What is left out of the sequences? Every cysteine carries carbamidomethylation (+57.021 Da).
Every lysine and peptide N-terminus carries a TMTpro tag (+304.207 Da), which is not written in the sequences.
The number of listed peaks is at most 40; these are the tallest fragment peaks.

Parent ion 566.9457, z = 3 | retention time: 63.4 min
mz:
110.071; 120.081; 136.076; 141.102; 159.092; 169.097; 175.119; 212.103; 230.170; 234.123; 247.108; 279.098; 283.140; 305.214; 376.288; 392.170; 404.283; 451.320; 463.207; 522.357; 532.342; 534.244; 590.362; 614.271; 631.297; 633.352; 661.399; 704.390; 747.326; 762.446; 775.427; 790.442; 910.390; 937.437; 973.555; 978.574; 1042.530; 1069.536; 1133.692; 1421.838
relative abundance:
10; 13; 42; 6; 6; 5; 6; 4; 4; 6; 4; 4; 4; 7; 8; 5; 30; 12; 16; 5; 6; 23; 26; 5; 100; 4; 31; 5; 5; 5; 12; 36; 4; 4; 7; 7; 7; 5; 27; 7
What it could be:
* VWAEYDPAACGR - confident
Calculated mass: 1697.8156 Da; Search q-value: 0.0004; Residues whose order the peaks leave open: Y5-D6, C10-G11
Interpreted peaks: 136.076 imm(Y), 141.102 int. PA-CO, 159.092 imm(W), 169.097 int. PA, 175.119 y1, 279.098 int. YD, 305.214 tag ion, 376.288 a1, 392.170 y3, 404.283 b1, 463.207 y4, 534.244 y5, 590.362 b2, 614.271 y6-NH3, 631.297 y6, 661.399 b3, 762.446 a4, 790.442 b4

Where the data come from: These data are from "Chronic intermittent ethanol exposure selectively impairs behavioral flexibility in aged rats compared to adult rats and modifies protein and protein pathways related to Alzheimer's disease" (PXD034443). The sample was sourced from Rattus norvegicus. The sample: material: hippocampus; time: young adult (8 weeks old at start); tmt mix: ethanol gavage and water gavage rats; fraction: 23. The digest was prepared with trypsin. MS used: Q Exactive HF.